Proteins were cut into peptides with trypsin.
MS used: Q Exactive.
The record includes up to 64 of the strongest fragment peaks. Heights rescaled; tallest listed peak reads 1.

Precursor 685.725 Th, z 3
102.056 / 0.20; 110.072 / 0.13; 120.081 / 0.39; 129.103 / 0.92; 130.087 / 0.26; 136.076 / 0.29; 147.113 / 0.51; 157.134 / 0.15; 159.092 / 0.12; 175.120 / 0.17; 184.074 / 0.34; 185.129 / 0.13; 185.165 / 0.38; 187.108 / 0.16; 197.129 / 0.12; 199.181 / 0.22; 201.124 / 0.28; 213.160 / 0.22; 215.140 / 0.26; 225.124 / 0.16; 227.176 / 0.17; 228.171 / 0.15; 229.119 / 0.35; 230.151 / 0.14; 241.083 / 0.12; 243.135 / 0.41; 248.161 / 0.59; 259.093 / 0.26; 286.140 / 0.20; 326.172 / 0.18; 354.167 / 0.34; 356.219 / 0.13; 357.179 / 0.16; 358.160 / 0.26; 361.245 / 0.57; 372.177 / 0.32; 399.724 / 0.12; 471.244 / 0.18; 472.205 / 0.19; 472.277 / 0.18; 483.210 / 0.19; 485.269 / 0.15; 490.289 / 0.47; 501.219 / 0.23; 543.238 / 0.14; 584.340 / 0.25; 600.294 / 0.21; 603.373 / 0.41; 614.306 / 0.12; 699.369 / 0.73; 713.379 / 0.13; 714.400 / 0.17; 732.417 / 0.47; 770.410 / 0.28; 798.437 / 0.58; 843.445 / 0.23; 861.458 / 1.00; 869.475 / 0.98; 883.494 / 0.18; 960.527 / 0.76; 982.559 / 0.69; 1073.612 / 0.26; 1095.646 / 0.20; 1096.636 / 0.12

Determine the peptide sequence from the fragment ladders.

Neutral precursor mass: 2054.153 Da, from m/z 685.725 at charge 3+.

Reading from the C-terminal end, the y series starts at water plus a proton (19.018):
y1 147.113: +128.095 = K
y2 248.161: +101.048 = T
y3 361.245: +113.084 = L/I
y4 490.289: +129.044 = E
y5 603.373: +113.084 = L/I
y6 732.417: +129.044 = E
y7 861.458: +129.041 = E
y8 960.527: +99.069 = V
y9 1073.612: +113.085 = L/I
From the final y ion to the full peptide (MH+): 981.55 = an open gap

Reading from the N-terminal end, the b series starts at a proton (1.007):
b2 228.171: +227.164 = a gap (could be K + V, in either order)
b? 584.340: +356.169 = an open gap
b? 699.369: +115.029 = D
b? 798.437: +99.068 = V
b? 869.475: +71.038 = A
b? 982.559: +113.084 = L/I
b? 1095.646: +113.087 = L/I

Together the steps give <227.164><356.169>DVALLVEELELTK, with each open stretch written as its mass. Each L may be isoleucine.

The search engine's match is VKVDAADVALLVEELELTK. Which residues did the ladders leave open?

The gap of 227.164 is VK, calculated 227.163.
The gap of 356.169 is VDAA, calculated 356.170.
Whole peptide: calculated 2054.151 Da, measured 2054.153.

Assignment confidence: very strong
Identified fragments:
mz,ion
102.06,Imm-E
129.10,y1-H2O
130.09,y1-NH3
147.11,y1
157.13,internal-AL-CO
185.13,internal-AL
185.17,internal-LV-CO
197.13,internal-LT-H2O
199.18,internal-LL-CO
201.12,internal-VE-CO
213.16,internal-LV
215.14,internal-LT
225.12,internal-EL-H2O
227.18,internal-LL
228.17,b2
229.12,internal-VE
230.15,y2-H2O
241.08,internal-EE-H2O
243.14,internal-EL
248.16,y2
259.09,internal-EE
286.14,internal-VDA
354.17,internal-EEL-H2O
356.22,internal-LEL
357.18,internal-VDAA
358.16,internal-VEE
361.25,y3
372.18,internal-EEL
399.72,b8++
471.24,internal-LVEE
472.28,y4-H2O
490.29,y4
501.22,internal-EELE
584.34,b6
603.37,y5
699.37,b7
714.40,y6-H2O
732.42,y6
798.44,b8
843.45,y7-H2O
861.46,y7
869.48,b9
960.53,y8
982.56,b10
1073.61,y9
1095.65,b11